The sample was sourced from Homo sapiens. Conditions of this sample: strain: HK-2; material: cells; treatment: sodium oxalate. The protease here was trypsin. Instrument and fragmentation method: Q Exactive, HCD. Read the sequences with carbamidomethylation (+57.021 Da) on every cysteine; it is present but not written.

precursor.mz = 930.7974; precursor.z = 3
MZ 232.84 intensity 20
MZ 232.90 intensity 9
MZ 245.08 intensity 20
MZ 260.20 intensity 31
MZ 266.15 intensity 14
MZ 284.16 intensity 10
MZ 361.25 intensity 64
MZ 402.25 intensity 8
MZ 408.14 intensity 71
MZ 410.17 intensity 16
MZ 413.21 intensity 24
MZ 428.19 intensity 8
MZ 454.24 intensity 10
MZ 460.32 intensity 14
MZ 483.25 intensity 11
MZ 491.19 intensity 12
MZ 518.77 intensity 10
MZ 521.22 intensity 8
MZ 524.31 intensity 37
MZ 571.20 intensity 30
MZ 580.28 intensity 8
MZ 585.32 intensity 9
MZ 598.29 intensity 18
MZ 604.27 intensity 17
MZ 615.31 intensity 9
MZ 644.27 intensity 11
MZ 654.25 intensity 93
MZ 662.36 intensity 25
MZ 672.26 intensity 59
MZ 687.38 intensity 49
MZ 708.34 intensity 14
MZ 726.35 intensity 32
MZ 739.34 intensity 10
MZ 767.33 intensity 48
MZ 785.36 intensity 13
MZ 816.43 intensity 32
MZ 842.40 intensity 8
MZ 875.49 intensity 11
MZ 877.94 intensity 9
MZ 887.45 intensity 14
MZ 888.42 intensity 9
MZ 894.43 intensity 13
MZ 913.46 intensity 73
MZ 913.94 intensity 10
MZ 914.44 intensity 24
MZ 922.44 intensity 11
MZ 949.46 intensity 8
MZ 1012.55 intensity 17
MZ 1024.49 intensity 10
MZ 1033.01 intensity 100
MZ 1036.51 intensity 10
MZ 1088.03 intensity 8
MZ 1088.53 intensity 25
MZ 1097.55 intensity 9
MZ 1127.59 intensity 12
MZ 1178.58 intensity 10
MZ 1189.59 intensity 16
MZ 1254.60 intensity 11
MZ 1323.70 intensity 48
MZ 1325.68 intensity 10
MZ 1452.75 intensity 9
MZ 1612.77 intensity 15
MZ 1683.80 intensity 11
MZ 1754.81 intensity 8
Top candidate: PSVEGQQPAAAAACEPVDHAQSESILK - high
Modifications: only the fixed ones
Formula: C117H188N34O43S
Calculated mass: 2789.3290 Da
Bond coverage: 16 of 26
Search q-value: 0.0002
Protein match: Inverted formin-2 (INF2, Q27J81)
Residues: 381-407
Residues whose order the peaks leave open: P1-V3, G5-Q6, P8-A9, P16-V17, A20-E23, S24-I25, L26-K27
Ions assigned:
mz,ion
260.20,y2
266.15,b3-H2O
284.16,b3
413.21,b4
460.32,y4
580.28,b6-H2O
598.29,b6
662.36,y12(2+)
708.34,b7-H2O
726.35,b7
842.40,y15(2+)
875.49,y8
877.94,y16(2+)
894.43,b9
913.46,y17(2+)
1012.55,y9
1024.49,y20-NH3(2+)
1033.01,y20(2+)
1036.51,b11
1088.03,y21-H2O(2+)
1088.53,y21-NH3(2+)
1127.59,y10
1178.58,b13
1189.59,y23(2+)
1323.70,y12
1452.75,y13
1612.77,y14
1683.80,y15